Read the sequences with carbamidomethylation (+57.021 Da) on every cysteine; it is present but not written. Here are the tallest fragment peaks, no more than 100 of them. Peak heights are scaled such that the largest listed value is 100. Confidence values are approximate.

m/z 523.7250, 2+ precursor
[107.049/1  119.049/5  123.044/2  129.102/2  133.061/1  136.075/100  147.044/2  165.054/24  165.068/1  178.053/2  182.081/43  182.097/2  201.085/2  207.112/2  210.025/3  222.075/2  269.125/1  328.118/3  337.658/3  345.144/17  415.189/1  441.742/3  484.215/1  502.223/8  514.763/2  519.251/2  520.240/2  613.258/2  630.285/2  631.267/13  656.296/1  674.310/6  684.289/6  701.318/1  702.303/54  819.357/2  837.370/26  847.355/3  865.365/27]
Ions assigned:
  182.081 y1
  345.144 y2
  415.189 b3
  502.223 b4
  631.267 b5
  702.303 b6
  865.365 b7
  269.125 b2-NH3
  484.215 b4-H2O
  613.258 b5-H2O
  684.289 b6-H2O
  847.355 b7-H2O
  674.310 a6
  837.370 a7
  201.085 Q(deam)A internal
  136.075 immonium Y
Peptide call: ERESQ(deam)AYY
Confidence in the match: secure
Modified residues: deamidation on Q5
Chemical formula: C45H63N11O18
Error: +0.2 ppm
Bonds covered: 5 of 7
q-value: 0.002
Observed mass: 1045.435 Da

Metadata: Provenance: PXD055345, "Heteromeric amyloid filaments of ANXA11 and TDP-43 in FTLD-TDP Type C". The specimen is from Homo sapiens. The proteins were cleaved with chymotrypsin. Acquired on Q Exactive Plus with HCD.